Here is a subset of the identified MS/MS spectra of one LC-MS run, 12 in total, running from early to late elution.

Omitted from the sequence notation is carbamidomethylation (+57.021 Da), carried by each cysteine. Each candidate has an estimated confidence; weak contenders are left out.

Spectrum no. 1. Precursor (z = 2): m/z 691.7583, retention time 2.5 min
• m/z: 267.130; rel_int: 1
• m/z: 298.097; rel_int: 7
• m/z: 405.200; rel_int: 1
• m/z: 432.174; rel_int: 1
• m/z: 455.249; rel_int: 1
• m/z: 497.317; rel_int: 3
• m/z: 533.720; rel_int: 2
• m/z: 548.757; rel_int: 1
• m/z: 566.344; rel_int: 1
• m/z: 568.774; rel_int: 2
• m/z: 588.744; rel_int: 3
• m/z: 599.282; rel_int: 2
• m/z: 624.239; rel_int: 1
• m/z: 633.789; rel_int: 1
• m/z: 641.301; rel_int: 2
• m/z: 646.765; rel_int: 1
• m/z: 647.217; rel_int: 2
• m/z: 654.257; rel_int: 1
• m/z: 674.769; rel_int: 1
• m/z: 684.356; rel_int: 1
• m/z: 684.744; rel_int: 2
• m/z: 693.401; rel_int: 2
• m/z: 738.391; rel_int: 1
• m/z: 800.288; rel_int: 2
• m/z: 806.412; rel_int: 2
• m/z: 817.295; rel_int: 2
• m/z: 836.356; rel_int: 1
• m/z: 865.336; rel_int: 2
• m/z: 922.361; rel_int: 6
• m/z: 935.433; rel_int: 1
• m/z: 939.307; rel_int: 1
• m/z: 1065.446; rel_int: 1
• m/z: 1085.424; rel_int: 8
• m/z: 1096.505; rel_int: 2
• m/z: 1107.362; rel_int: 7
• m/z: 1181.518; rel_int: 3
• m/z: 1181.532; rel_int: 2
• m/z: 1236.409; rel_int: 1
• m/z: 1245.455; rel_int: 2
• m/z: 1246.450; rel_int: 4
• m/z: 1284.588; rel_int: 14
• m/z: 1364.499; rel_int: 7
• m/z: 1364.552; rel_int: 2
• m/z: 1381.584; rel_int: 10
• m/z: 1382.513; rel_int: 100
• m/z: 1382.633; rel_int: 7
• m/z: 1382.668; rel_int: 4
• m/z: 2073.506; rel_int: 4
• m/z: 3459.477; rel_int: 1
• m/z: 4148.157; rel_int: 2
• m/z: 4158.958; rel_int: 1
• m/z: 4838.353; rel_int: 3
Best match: HCYGENGCEEK (prob. 99%)
Assigned peaks:
* 298.10 = b2
* 405.20 = y3
* 647.22 = b5
* 800.29 = b7-H2O
* 865.34 = y7
* 922.36 = y8
* 1085.42 = y9
* 1107.36 = b9
* 1236.41 = b10
* 1245.46 = y10
* 1382.51 = precursor

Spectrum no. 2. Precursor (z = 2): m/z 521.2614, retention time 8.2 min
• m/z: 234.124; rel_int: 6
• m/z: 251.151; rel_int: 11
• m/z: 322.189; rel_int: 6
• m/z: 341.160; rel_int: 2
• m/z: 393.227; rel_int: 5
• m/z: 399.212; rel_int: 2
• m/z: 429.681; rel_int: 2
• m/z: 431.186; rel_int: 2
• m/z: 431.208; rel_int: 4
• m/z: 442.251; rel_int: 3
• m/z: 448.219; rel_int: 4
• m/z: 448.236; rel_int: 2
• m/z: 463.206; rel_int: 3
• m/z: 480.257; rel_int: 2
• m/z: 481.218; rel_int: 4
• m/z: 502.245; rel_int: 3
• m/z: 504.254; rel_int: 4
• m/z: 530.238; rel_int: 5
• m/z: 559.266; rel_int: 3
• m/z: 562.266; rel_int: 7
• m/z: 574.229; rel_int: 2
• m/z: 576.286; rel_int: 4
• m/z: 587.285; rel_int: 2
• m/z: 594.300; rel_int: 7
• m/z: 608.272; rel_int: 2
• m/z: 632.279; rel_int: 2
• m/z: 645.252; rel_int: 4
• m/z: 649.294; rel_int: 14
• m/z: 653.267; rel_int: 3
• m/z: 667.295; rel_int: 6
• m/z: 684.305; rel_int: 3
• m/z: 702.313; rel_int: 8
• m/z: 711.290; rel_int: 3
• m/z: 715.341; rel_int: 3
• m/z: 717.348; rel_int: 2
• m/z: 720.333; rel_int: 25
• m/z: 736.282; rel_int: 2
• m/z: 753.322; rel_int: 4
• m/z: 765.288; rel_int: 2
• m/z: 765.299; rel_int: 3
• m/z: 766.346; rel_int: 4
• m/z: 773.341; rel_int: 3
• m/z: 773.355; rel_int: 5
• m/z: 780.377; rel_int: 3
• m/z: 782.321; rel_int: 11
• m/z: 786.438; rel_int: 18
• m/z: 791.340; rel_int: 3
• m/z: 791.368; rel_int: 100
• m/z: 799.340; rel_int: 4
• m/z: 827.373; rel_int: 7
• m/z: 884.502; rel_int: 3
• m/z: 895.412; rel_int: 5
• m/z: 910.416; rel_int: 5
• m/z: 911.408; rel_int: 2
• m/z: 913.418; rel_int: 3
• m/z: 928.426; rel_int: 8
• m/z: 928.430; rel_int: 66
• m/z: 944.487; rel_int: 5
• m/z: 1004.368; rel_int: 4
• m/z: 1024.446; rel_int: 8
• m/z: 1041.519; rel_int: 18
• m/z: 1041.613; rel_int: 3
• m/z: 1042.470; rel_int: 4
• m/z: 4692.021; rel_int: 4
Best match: IHAASNWDK (prob. 99%)
Assigned peaks:
* 251.15 = b2
* 322.19 = b3
* 393.23 = b4
* 448.22 = y3
* 480.26 = b5
* 562.27 = y4
* 576.29 = b6-H2O
* 594.30 = b6
* 649.29 = y5
* 702.31 = y6-H2O
* 720.33 = y6
* 773.36 = y7-H2O
* 780.38 = b7
* 791.37 = y7
* 895.41 = b8
* 910.42 = y8-H2O
* 911.41 = y8-NH3
* 928.43 = y8

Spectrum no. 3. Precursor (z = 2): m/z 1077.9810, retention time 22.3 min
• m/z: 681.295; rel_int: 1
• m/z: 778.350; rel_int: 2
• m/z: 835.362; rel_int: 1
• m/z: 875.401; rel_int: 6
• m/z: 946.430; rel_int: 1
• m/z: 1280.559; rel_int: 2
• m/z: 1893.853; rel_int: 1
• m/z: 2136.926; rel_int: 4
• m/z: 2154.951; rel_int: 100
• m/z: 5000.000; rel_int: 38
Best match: SGSEMTNKPNYAPPPGAGQHD (prob. 90%)
Assigned peaks:
* 681.30 = y7
* 778.35 = y8
* 835.36 = b8
* 875.40 = y9
* 946.43 = y10
* 1280.56 = b12
* 2154.95 = precursor

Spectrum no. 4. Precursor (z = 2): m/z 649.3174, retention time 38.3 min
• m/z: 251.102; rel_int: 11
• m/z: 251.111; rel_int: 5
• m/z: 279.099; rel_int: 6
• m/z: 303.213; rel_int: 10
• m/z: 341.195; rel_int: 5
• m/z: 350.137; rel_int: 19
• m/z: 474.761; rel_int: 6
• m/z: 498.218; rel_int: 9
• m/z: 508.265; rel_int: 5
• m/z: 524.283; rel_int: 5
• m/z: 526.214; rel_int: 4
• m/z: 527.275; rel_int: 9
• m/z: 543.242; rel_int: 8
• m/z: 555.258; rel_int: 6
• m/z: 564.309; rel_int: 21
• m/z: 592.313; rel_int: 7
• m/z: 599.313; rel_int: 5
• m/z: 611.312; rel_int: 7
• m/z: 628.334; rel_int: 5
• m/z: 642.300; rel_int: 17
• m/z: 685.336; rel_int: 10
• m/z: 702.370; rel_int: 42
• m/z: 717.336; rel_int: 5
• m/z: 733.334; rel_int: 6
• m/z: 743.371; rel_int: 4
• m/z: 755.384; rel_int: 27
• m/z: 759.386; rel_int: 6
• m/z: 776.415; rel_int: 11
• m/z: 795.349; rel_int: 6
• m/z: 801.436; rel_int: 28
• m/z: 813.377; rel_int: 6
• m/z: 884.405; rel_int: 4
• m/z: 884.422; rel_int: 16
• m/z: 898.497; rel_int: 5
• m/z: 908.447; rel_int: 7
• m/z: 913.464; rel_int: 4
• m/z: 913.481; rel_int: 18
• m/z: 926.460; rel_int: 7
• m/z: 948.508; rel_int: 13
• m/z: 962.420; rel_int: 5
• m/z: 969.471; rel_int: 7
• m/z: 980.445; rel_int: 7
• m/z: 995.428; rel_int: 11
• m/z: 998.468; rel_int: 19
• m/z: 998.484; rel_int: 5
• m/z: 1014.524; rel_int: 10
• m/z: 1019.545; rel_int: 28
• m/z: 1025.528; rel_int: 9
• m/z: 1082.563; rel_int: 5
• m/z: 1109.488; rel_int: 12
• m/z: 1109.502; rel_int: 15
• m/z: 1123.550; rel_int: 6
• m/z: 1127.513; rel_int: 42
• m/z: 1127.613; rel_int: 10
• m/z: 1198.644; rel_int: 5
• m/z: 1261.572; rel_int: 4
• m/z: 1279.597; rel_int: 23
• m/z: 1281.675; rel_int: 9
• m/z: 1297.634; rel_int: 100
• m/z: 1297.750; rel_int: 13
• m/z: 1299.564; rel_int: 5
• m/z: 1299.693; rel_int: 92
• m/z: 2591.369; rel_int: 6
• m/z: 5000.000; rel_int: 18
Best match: DYAFVHFDKR (prob. 95%)
Assigned peaks:
* 251.10 = a2
* 279.10 = b2
* 303.21 = y2
* 350.14 = b3
* 474.76 = y7^2
* 498.22 = b8^2
* 702.37 = y5
* 733.33 = b6
* 801.44 = y6
* 948.51 = y7
* 995.43 = b8
* 1019.55 = y8
* 1297.63 = precursor

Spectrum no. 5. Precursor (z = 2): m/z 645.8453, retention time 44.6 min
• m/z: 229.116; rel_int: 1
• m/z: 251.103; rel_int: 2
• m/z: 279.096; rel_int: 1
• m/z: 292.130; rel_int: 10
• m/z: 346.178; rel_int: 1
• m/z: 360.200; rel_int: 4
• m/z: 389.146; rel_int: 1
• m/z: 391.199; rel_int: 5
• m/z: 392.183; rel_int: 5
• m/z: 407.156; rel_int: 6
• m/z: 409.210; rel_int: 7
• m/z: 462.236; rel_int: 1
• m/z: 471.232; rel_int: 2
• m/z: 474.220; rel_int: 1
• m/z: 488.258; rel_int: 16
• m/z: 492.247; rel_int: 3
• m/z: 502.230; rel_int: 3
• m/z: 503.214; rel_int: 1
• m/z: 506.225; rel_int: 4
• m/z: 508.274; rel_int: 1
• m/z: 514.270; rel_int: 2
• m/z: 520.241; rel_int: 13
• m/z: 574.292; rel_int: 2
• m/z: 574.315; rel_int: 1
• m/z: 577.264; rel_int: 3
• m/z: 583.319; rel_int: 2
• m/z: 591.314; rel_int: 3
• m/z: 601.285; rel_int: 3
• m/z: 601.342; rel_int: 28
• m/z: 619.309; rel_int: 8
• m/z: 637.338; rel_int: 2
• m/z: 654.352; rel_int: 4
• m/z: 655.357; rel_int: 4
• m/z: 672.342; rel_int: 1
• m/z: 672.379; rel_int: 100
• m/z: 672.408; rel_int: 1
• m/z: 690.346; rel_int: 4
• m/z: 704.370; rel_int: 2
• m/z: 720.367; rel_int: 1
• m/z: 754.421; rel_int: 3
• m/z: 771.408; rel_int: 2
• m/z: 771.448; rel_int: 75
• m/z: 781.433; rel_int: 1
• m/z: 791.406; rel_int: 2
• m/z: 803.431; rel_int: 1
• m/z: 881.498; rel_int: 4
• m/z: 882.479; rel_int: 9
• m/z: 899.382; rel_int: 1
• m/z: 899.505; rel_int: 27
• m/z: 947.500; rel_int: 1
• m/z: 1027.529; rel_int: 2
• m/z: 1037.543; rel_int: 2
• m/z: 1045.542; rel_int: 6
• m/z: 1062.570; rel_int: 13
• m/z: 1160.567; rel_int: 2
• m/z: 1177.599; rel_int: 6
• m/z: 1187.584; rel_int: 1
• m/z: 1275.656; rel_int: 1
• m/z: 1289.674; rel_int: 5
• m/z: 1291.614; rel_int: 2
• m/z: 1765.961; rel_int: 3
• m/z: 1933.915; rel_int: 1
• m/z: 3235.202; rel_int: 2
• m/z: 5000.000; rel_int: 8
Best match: LDYQVALQNAR (prob. 99%)
Assigned peaks:
* 229.12 = b2
* 251.10 = int(DY-CO)
* 279.10 = int(DY)
* 292.13 = int(YQ)
* 360.20 = y3
* 391.20 = int(YQV)
* 392.18 = b3
* 407.16 = int(DYQ)
* 462.24 = int(YQVA)
* 471.23 = y4-NH3
* 488.26 = y4
* 492.25 = a4
* 502.23 = b4-H2O
* 503.21 = b4-NH3
* 506.23 = int(DYQV)
* 520.24 = b4
* 591.31 = a5
* 601.34 = y5
* 619.31 = b5
* 655.36 = y6-NH3
* 672.34 = b6-H2O
* 672.38 = y6
* 690.35 = b6
* 754.42 = y7-NH3
* 771.45 = y7
* 803.43 = b7
* 882.48 = y8-NH3
* 899.51 = y8
* 1027.53 = b9-H2O
* 1045.54 = b9
* 1062.57 = y9
* 1160.57 = y10-NH3
* 1177.60 = y10

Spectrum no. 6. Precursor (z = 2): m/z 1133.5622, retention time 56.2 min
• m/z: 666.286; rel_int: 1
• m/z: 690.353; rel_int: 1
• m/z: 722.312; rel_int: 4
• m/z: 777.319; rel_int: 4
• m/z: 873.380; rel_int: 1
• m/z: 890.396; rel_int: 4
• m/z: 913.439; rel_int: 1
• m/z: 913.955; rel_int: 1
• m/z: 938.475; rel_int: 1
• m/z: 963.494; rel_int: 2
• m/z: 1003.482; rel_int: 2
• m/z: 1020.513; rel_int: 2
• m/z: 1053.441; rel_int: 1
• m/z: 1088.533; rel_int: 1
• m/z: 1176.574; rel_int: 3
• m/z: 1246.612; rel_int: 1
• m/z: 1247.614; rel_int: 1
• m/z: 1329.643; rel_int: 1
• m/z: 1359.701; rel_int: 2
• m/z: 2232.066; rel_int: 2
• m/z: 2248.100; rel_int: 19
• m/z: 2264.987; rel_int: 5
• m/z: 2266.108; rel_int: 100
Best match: QPDPNNQLIASPQEQLMGSAK (prob. 90%)
Assigned peaks:
* 666.29 = b6
* 777.32 = b7-NH3
* 890.40 = b8-NH3
* 963.49 = y18^2
* 1003.48 = b9-NH3
* 1020.51 = b9
* 1088.53 = y10
* 1246.61 = y12
* 1247.61 = y12 isotope
* 1359.70 = y13
* 2266.11 = precursor

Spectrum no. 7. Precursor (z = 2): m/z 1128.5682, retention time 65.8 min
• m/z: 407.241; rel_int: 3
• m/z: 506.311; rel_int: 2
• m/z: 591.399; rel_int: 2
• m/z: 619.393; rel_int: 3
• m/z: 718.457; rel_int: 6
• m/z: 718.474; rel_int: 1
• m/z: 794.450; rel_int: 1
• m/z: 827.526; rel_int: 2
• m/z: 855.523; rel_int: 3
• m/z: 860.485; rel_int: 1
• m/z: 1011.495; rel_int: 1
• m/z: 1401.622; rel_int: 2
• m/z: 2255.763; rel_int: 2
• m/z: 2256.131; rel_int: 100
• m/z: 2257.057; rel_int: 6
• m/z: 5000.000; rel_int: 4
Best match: VHGLVLVHPTGTTAGFMEMMK (prob. 90%)
Assigned peaks:
* 407.24 = b4
* 506.31 = b5
* 591.40 = a6
* 619.39 = b6
* 718.46 = b7
* 827.53 = a8
* 855.52 = b8
* 1401.62 = y13
* 2256.13 = precursor

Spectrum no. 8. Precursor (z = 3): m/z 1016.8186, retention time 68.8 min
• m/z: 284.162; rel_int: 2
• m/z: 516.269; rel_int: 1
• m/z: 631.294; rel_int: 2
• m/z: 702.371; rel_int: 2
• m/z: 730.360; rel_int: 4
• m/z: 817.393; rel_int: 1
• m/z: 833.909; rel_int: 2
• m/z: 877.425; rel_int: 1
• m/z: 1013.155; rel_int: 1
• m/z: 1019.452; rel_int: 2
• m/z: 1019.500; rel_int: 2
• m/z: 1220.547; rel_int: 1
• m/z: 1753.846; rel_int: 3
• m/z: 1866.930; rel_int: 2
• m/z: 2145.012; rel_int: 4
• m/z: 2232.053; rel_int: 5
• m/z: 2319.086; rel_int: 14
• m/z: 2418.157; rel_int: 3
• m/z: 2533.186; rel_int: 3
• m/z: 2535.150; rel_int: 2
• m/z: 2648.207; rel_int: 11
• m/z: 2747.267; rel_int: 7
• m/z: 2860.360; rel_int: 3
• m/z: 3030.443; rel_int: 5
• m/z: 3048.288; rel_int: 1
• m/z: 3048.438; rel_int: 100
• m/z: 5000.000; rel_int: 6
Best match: STLVDDVSSDYLSPLHVASHCGNYNVAK (prob. 90%)
Assigned peaks:
* 284.16 = b3-H2O
* 516.27 = b5
* 631.29 = b6
* 702.37 = a7
* 730.36 = b7
* 817.39 = b8
* 833.91 = y15^2
* 877.43 = y16^2
* 1019.45 = b10
* 1220.55 = y11
* 1753.85 = y16
* 1866.93 = y17
* 2145.01 = y19
* 2232.05 = y20
* 2319.09 = y21
* 2418.16 = y22
* 2533.19 = y23
* 2648.21 = y24
* 2747.27 = y25
* 2860.36 = y26
* 3048.44 = precursor

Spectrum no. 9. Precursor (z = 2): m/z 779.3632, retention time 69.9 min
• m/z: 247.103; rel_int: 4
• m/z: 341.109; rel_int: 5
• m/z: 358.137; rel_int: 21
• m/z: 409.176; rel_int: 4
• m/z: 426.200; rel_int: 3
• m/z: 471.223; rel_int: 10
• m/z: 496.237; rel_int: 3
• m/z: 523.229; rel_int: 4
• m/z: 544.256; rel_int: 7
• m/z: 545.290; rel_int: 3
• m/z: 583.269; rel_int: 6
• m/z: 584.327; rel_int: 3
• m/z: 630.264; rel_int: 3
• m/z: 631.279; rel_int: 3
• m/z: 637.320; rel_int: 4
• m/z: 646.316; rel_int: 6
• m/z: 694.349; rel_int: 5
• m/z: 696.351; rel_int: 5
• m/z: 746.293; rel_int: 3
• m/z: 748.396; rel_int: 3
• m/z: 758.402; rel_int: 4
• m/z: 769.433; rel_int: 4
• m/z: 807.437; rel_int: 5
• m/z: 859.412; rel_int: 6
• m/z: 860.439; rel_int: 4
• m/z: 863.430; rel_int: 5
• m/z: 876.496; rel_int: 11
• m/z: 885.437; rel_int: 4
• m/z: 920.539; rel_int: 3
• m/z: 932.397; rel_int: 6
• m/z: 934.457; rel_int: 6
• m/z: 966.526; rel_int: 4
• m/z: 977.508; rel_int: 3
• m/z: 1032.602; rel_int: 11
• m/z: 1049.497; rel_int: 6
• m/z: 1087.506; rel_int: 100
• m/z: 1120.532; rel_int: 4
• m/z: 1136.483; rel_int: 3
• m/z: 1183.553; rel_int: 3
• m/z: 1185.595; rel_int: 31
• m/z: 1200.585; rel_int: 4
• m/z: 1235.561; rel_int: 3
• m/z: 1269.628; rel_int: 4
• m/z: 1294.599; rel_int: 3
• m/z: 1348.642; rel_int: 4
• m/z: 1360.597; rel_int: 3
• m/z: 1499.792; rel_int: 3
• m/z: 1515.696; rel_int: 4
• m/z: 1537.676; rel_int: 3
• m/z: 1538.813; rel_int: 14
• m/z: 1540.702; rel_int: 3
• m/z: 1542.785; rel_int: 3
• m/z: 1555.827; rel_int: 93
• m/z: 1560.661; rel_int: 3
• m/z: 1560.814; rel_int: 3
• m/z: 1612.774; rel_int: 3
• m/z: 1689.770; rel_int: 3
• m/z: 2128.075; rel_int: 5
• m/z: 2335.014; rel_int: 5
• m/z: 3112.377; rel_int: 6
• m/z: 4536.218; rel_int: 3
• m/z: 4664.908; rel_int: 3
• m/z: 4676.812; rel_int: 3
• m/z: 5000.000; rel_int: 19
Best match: DNQIPMYIYNMR (prob. 90%)
Assigned peaks:
* 341.11 = b3-NH3
* 358.14 = b3
* 471.22 = b4
* 544.26 = y8^2
* 583.27 = y4
* 696.35 = y5
* 859.41 = y6
* 1087.51 = y8
* 1183.55 = y9-NH3
* 1200.59 = y9

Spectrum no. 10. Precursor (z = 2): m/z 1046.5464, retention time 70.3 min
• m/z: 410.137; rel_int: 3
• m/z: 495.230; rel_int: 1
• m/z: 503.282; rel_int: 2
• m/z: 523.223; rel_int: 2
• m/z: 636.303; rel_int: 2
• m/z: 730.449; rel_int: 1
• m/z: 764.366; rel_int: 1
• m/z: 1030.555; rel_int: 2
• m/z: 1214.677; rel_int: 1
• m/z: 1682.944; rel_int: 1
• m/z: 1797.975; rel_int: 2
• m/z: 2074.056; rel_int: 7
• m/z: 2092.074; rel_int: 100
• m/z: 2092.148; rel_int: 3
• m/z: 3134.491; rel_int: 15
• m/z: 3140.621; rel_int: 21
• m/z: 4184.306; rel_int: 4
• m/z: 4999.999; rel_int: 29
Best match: YMDIIQNAINADKVVQEK (prob. 90%)
Assigned peaks:
* 410.14 = b3
* 495.23 = a4
* 503.28 = y4
* 523.22 = b4
* 636.30 = b5
* 730.45 = y6
* 764.37 = b6
* 1030.56 = y9
* 1214.68 = y11
* 1682.94 = y15
* 1797.98 = y16
* 2092.07 = precursor

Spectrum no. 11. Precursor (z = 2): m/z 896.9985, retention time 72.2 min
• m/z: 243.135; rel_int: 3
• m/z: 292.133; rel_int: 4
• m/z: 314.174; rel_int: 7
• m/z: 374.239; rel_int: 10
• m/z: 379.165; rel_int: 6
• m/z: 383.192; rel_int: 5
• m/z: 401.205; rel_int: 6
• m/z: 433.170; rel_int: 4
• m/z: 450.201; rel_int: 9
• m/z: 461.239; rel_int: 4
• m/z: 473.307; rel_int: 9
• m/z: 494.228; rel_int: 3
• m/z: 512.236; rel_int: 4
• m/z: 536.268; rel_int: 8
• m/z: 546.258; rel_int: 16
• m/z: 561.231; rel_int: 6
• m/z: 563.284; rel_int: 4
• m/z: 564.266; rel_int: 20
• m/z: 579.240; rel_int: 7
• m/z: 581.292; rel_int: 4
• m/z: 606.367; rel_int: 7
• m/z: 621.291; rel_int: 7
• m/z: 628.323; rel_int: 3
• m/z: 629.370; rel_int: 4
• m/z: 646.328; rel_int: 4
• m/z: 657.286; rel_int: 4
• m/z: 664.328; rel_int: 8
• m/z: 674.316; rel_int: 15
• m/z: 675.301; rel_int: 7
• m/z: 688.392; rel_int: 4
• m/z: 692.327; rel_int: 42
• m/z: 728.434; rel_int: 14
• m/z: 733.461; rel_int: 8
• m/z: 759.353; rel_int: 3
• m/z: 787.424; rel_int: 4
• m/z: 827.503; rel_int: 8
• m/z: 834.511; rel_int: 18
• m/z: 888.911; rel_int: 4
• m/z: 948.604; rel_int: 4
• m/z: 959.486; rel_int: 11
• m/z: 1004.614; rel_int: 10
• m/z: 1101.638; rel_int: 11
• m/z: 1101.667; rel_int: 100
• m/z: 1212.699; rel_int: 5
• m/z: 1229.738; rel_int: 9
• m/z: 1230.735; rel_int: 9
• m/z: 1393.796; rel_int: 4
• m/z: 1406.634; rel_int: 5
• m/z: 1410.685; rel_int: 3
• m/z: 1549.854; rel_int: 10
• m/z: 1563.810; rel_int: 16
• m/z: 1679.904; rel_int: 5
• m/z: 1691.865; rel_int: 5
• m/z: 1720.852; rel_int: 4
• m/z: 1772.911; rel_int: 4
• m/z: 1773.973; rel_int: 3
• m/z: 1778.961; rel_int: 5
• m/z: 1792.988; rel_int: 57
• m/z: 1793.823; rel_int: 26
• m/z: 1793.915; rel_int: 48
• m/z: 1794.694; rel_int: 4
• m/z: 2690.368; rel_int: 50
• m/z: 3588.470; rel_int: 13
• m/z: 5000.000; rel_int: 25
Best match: LEASYQPGITFIVVQK (prob. 99%)
Assigned peaks:
* 243.14 = b2
* 314.17 = b3
* 374.24 = y3
* 379.17 = int(SYQ)
* 383.19 = b4-H2O
* 401.21 = b4
* 450.20 = int(ASYQ)
* 473.31 = y4
* 546.26 = b5-H2O
* 564.27 = b5
* 606.37 = y11-H2O^2
* 629.37 = int(PGITFI)
* 664.33 = a6
* 674.32 = b6-H2O
* 675.30 = b6-NH3
* 688.39 = y12-NH3^2
* 692.33 = b6
* 733.46 = y6
* 834.51 = y7
* 959.49 = b9
* 1004.61 = y9
* 1101.67 = y10
* 1212.70 = y11-NH3
* 1229.74 = y11
* 1230.74 = y11 isotope
* 1679.90 = y15
* 1792.99 = precursor

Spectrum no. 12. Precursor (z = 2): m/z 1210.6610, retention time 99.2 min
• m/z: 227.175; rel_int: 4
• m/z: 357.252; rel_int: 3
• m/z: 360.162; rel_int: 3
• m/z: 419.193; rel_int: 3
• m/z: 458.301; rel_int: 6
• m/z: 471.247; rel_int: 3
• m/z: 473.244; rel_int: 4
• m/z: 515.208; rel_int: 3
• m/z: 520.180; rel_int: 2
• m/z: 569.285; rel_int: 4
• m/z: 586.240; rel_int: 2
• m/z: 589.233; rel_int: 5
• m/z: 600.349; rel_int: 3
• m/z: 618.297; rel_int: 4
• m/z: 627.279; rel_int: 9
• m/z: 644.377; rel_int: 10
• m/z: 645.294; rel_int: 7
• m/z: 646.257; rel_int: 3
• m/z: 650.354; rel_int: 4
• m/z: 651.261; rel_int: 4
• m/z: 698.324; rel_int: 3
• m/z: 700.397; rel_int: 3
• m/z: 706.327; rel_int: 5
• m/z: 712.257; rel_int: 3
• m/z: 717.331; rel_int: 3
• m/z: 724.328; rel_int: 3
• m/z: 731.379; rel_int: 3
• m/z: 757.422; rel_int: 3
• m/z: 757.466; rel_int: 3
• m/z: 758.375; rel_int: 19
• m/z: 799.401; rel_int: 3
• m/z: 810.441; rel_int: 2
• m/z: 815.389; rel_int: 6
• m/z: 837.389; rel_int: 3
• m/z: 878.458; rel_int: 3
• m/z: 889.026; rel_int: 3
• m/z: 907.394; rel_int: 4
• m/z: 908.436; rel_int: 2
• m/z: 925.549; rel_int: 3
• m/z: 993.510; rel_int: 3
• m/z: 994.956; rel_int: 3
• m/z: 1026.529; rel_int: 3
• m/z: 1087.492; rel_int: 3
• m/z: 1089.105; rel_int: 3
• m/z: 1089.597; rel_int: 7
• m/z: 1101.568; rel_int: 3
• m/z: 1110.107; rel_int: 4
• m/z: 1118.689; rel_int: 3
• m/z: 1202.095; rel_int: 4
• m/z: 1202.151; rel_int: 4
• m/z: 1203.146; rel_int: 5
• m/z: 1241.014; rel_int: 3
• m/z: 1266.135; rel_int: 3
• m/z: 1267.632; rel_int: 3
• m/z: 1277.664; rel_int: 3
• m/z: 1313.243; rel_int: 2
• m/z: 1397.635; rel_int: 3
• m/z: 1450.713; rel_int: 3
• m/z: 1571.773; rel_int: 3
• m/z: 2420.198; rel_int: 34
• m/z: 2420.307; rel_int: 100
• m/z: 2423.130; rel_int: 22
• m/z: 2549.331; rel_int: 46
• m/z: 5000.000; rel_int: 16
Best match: MIIGDDIGPLNAGPLWIWTPLK (prob. 90%)
Assigned peaks:
* 357.25 = y3
* 458.30 = y4
* 627.28 = b6-H2O
* 644.38 = y5
* 645.29 = b6
* 757.47 = y6
* 758.38 = b7
* 815.39 = b8
* 1202.15 = precursor-NH3^2
* 1267.63 = b13
* 2420.31 = precursor

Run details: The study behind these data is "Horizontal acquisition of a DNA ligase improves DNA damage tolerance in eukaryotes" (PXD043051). The sample was sourced from Adineta vaga. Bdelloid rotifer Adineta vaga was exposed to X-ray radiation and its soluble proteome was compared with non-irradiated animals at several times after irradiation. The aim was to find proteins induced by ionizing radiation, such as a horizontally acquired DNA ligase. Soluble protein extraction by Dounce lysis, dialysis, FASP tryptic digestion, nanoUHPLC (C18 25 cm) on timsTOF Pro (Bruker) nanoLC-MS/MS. Sample details: material: whole animal soluble protein extract. The proteins had been digested by trypsin. The experiment used timsTOF Pro as its mass spectrometer.